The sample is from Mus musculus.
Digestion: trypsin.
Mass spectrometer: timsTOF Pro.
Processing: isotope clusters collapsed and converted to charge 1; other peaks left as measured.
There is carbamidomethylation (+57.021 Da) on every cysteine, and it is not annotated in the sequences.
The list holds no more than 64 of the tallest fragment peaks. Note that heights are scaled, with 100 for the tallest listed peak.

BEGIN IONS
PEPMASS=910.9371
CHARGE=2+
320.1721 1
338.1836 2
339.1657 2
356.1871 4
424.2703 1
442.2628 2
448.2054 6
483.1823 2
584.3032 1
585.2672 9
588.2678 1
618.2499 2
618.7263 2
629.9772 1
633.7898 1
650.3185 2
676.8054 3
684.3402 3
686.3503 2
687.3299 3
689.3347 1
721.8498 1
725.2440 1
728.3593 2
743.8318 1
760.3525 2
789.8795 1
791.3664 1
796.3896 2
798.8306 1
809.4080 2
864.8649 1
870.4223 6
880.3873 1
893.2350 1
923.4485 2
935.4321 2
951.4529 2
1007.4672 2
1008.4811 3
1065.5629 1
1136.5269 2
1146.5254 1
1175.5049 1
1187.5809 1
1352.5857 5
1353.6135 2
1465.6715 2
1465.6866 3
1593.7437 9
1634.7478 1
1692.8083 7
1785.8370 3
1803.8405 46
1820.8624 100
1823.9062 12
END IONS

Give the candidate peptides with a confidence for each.
QVQLSEEHWVHESGR, almost certain

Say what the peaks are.
precursor	1820.8624
y5	585.2672
y13	1593.7437
y14	1692.8083
y7	870.4223
y11	1352.5857
b3	356.1871
y12	1465.6866
y6	684.3402
y11++	676.8054
b11++	687.3299
y8	1007.4672
b3-H2O	338.1836
b3-NH3	339.1657
b8	951.4529
internal SEEH	483.1823
b7-H2O	796.3896
y9	1136.5269

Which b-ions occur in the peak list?
b3, b8 and b11.